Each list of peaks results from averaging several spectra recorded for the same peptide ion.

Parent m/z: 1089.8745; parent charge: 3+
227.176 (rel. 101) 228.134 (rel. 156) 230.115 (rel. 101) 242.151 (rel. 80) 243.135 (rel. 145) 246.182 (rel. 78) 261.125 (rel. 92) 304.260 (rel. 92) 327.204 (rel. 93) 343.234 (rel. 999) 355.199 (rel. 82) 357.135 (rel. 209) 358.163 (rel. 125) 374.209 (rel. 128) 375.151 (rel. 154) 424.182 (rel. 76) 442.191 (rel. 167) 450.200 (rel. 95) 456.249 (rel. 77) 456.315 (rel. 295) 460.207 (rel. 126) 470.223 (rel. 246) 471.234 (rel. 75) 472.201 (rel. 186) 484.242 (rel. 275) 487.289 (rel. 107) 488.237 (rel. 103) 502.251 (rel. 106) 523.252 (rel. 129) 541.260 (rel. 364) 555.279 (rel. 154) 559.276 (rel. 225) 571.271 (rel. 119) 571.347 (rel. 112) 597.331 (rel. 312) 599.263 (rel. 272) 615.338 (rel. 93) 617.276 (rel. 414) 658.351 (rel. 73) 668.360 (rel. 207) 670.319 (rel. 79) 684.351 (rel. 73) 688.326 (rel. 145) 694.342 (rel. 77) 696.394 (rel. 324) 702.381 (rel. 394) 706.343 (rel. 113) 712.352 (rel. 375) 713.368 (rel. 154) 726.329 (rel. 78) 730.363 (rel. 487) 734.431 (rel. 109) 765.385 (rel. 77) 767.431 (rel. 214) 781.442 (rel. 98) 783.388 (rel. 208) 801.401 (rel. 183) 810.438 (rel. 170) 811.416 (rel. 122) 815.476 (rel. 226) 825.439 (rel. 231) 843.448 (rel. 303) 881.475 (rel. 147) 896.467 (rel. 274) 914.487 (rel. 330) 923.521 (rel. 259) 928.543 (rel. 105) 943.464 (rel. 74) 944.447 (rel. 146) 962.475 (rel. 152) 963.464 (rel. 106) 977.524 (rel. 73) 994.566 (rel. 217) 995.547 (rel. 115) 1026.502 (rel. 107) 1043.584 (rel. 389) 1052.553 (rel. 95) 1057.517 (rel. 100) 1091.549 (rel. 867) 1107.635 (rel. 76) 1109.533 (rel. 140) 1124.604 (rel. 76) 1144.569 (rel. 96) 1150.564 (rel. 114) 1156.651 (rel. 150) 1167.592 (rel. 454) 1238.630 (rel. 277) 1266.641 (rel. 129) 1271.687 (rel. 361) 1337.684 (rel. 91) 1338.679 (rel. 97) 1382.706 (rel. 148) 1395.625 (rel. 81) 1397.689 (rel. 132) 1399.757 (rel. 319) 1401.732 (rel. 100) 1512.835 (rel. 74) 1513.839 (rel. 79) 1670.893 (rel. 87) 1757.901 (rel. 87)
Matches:
1. SAAETVFQQFGGGDVSGTLQDIDLIM[Oxidation]DIPVK [90%]
Mods: oxidation on M26 | Source protein: Flagellar motor switch protein FliN (fliN, P15070) | Position in protein: 33-63 | Protein's organism: Escherichia coli
Assigned peaks:
| m/z | ion |
|---|---|
| 230.115 | b3 |
| 246.182 | y2 |
| 343.234 | y3 |
| 374.209 | LIM[Oxidation] internal |
| 442.191 | b5-H2O |
| 456.315 | y4 |
| 460.207 | b5 |
| 472.201 | QDID internal |
| 541.260 | b6-H2O |
| 559.276 | b6 |
| 571.347 | y5 |
| 688.326 | b7-H2O |
| 706.343 | b7 |
| 944.447 | b9-H2O |
| 1109.533 | b10 |
| 1144.569 | y22-H2O++ |
| 1395.625 | b14 |

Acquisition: Species: Escherichia coli. Ions fragmented via HCD.